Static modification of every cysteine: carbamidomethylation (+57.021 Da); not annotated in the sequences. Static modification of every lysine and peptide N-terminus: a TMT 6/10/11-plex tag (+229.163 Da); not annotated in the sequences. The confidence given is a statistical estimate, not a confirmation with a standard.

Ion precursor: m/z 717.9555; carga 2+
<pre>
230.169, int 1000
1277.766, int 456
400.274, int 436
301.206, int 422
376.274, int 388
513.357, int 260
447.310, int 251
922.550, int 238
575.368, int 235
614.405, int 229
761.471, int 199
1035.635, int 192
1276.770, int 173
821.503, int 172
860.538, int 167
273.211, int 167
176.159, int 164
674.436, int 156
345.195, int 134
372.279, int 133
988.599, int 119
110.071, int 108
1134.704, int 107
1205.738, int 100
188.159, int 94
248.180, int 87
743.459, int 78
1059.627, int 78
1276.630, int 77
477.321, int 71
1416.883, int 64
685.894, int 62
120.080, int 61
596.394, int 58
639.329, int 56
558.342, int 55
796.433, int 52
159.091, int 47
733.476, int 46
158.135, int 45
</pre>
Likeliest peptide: AVLTFVQAK
Probability correct: 0.99
Could also be: none found
Modified residues: only the fixed ones | Calculated mass: 1433.9012 Da | Backbone bonds with an ion: 8 of 8 | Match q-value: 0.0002 | Protein match: UBX domain-containing protein (NEMVEDRAFT_v1g120705, A7SJL8) | Species: Nematostella vectensis | Stretches of unproven order: none
Interpreted peaks: tag ion 230.169, b2 400.274, b1 301.206, y1 376.274, b3 513.357, y2 447.310, y6 922.550, y3 575.368, b4 614.405, b5 761.471, y7 1035.635, y5 821.503, b6 860.538, a1 273.211, y4 674.436, a2 372.279, b7 988.599, y8 1134.704, b5-H2O 743.459, b8 1059.627, immonium F 120.080, b4-H2O 596.394, y3-NH3 558.342, a5 733.476

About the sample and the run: The sample analysed here came from Nematostella vectensis. Sample conditions: material: decellularized mesoglea (extracellular matrix). For digestion, trypsin was used. Source instrument: Q Exactive.